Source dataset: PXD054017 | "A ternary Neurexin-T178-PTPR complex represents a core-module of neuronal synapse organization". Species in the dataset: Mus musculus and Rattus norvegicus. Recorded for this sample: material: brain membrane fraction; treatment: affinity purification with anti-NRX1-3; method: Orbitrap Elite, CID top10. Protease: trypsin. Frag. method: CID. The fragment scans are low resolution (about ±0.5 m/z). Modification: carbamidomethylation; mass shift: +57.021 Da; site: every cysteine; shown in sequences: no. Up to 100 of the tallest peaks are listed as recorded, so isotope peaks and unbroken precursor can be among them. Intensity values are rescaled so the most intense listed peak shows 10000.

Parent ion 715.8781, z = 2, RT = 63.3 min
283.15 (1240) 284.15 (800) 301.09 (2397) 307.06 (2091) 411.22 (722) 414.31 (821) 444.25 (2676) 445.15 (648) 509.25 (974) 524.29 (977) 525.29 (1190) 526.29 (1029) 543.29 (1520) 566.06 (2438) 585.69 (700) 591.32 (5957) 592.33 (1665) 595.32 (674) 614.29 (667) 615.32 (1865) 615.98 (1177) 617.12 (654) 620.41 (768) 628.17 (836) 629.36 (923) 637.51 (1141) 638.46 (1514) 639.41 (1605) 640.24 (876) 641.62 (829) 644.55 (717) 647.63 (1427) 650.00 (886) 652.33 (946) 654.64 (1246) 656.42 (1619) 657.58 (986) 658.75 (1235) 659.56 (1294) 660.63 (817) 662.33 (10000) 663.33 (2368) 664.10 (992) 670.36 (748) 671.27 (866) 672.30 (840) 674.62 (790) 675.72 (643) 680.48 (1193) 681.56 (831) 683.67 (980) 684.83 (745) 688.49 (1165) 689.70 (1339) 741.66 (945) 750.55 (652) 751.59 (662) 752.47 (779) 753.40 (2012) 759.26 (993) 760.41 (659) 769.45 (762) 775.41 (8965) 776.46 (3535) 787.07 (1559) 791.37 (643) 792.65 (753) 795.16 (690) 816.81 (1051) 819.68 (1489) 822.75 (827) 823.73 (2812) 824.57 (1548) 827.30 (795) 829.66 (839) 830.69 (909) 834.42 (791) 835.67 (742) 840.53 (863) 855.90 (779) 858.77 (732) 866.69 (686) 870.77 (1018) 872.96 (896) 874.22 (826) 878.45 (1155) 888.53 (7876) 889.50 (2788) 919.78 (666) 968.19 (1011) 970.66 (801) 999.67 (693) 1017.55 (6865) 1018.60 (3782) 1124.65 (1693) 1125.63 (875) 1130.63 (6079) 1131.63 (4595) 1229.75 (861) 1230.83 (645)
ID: NSVLEIIAFHCK (confidence 0.99)
Calculated mass: 1429.7388 Da
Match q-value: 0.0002
Observed mass: 1429.742 Da
Peak annotations:
283.15,b3-H2O
301.09,b3
307.06,y2
414.31,b4
444.25,y3
445.15,y3 isotope
509.25,y8++
525.29,b5-H2O
543.29,b5
566.06,y9++
591.32,y4
592.33,y4 isotope
615.32,y10++
638.46,b6-H2O
639.41,b6-NH3
640.24,b6-NH3 isotope
656.42,b6
662.33,y5
663.33,y5 isotope
751.59,b7-H2O
752.47,b7-NH3
769.45,b7
775.41,y6
776.46,y6 isotope
840.53,b8
888.53,y7
889.50,y7 isotope
999.67,y8-H2O
1017.55,y8
1018.60,y8 isotope
1124.65,b10
1125.63,b10 isotope
1130.63,y9
1131.63,y9 isotope
1229.75,y10
1230.83,y10 isotope